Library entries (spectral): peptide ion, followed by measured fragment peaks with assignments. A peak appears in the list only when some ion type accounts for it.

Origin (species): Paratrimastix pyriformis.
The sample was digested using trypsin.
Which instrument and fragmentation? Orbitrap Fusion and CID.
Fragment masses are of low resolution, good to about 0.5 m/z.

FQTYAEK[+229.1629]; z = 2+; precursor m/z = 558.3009
259.12, 0.069 "b2-NH3"
276.19, 0.301 "b2"
359.18, 0.022 "b3-H2O"
360.16, 0.024 "b3-NH3"
376.32, 0.206 "y1"
377.24, 0.112 "b3"
411.78, 0.052 "y5-H2O^2+"
420.78, 0.043 "y5^2+"
484.76, 0.021 "y6^2+"
505.28, 0.251 "y2"
506.21, 0.019 "y2 13C"
522.32, 0.123 "b4-H2O"
549.30, 1.000 "parent-H2O^2+"
576.36, 0.330 "y3"
593.29, 0.062 "b5-H2O"
611.24, 0.079 "b5"
739.43, 0.248 "y4"
740.39, 0.080 "b6"
822.45, 0.036 "y5-H2O"
840.52, 0.634 "y5"
Assignment confidence: very high, 99%

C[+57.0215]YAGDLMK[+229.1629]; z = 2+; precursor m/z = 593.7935
296.15, 0.423 "a2"
324.15, 0.301 "b2"
376.27, 0.825 "y1"
395.17, 0.477 "b3"
395.98, 0.032 "b3 13C"
432.24, 0.038 "y6^2+"
452.09, 0.076 "b4"
507.32, 1.000 "y2"
508.27, 0.047 "y2 13C"
549.11, 0.108 "b5-H2O"
549.98, 0.050 "b5-H2O 13C"
567.17, 0.315 "b5"
568.25, 0.033 "b5 13C"
584.90, 0.684 "parent-H2O^2+"
620.33, 0.447 "y3"
621.44, 0.027 "y3 13C"
662.22, 0.107 "b6-H2O"
663.21, 0.048 "b6-H2O 13C"
680.29, 0.494 "b6"
735.39, 0.206 "y4"
792.40, 0.658 "y5"
793.51, 0.119 "y5 13C"
811.32, 0.376 "b7"
863.60, 0.837 "y6"
Assignment confidence: very high, 99%

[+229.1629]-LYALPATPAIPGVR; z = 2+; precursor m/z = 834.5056
315.29, 0.030 "a1"
343.35, 0.108 "b1"
411.31, 0.028 "y4-NH3"
428.29, 0.077 "y4"
506.31, 0.160 "b2"
549.36, 0.034 "a3"
577.37, 0.375 "b3"
578.46, 0.031 "b3 13C"
662.44, 0.056 "a4"
690.45, 0.591 "b4"
709.46, 0.084 "y7"
810.56, 0.045 "y8"
825.57, 0.056 "parent-H2O^2+"
858.61, 0.024 "b6"
959.73, 0.106 "b7"
978.74, 1.000 "y10"
1091.69, 0.169 "y11"
1092.65, 0.017 "y11 13C"
1127.73, 0.037 "b9"
1162.91, 0.143 "y12"
1240.83, 0.102 "b10"
1325.89, 0.207 "y13"
1326.94, 0.011 "y13 13C"
1493.91, 0.012 "b13"
Assignment confidence: very high, 99%